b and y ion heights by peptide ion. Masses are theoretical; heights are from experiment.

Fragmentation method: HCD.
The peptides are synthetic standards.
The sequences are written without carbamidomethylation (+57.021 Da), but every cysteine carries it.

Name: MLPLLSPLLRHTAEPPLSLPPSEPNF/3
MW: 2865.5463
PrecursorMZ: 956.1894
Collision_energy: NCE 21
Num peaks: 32
166.086 1 y1
245.132 6 b2
280.129 5 y2
342.185 1 b3
377.182 85 y3
455.269 1 b4
506.225 3 y4
568.353 3 b5
655.385 2 b6
690.309 4 y6
722.429 1 b13++
786.950 7 b14++
787.362 100 y7
835.477 1 b15++
900.446 4 y8
940.545 8 b17++
984.061 10 b18++
987.478 2 y9
1040.603 87 b19++
1089.129 5 b20++
1106.592 2 y20++
1150.108 4 y21++
1181.172 4 b22++
1197.615 1 y11
1206.650 2 y22++
1245.693 63 b23++
1263.192 1 y23++
1294.668 4 y12
1311.718 11 y24++
1368.260 1 y25++
1443.850 1 b13
1572.893 5 b14

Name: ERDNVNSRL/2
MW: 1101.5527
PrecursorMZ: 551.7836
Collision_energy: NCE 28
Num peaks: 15
132.102 3 y1
286.151 9 b2
288.203 2 y2
375.235 4 y3
401.178 17 b3
486.236 52 b8++
487.262 100 y8++
489.278 12 y4
515.221 3 b4
588.346 5 y5
614.289 7 b5
702.389 18 y6
728.332 7 b6
815.364 4 b7
817.416 21 y7

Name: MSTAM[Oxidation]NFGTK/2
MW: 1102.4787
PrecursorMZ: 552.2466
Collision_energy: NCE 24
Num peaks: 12
147.113 14 y1
219.080 49 b2
305.182 21 y3
392.687 9 y7++
443.210 79 y8++
452.250 6 y4
486.726 35 y9++
566.293 16 y5
713.329 47 y6
784.366 48 y7
885.413 100 y8
972.445 79 y9

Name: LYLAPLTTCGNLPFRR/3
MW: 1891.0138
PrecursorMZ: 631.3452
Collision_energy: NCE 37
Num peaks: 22
175.119 17 y1
277.155 50 b2
390.239 10 b3
430.248 3 y7++
461.276 1 b4
510.264 3 y8++
560.788 7 y9++
575.341 5 y4
611.311 20 y10++
667.854 14 y11++
688.425 1 y5
716.380 100 y12++
751.898 42 y13++
808.440 51 y14++
859.490 1 y7
889.972 9 y15++
1019.520 2 y8
1120.568 3 y9
1204.603 12 b11
1221.616 1 y10
1317.687 3 b12
1414.740 1 b13

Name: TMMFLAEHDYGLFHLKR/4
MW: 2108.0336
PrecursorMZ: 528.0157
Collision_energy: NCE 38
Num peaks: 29
175.119 83 y1
233.095 68 b2
277.182 40 y4++
303.214 41 y2
350.716 17 y5++
407.258 2 y6++
416.298 77 y3
429.232 23 y10+++
435.769 9 y7++
495.925 15 y12+++
511.204 2 b4
517.301 20 y8++
533.619 8 y13+++
553.357 88 y4
574.814 21 y9++
582.642 7 y14+++
626.322 2 y15+++
643.344 100 y10++
700.425 69 y5
707.865 23 y11++
743.383 51 y12++
799.926 33 y13++
813.509 17 y6
870.531 72 y7
873.460 15 y14++
1033.594 80 y8
1148.621 80 y9
1285.680 14 y10
1414.723 5 y11

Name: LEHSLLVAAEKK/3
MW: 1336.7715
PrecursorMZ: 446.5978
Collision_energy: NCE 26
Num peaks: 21
147.113 16 y1
238.147 4 y4++
243.134 14 b2
273.666 24 y5++
275.208 15 y2
323.200 16 y6++
347.200 8 b6++
380.193 6 b3
396.734 6 b7++
404.250 9 y3
467.225 8 b4
475.287 44 y4
479.800 7 y9++
546.325 100 y5
548.330 44 y10++
580.309 32 b5
645.393 30 y6
693.393 66 b6
758.477 3 y7
792.461 12 b7
863.499 3 b8

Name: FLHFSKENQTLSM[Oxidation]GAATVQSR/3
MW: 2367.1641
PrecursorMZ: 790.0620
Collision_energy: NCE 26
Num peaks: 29
175.119 2 y1
262.151 2 y2
390.210 4 y3
398.219 12 b3
489.278 4 y4
512.248 4 y10++
545.287 3 b4
590.326 8 y5
616.807 4 b10++
632.319 2 b5
661.363 16 y6
673.349 5 b11++
716.865 5 b12++
732.400 7 y7
789.421 27 y8
790.382 100 b13++
804.886 2 y15++
818.893 2 b14++
854.412 3 b15++
912.449 7 y17++
936.457 7 y9
985.984 7 y18++
1023.489 22 y10
1054.513 4 y19++
1131.558 2 b9
1136.573 3 y11
1232.606 3 b10
1237.620 2 y12
1345.690 4 b11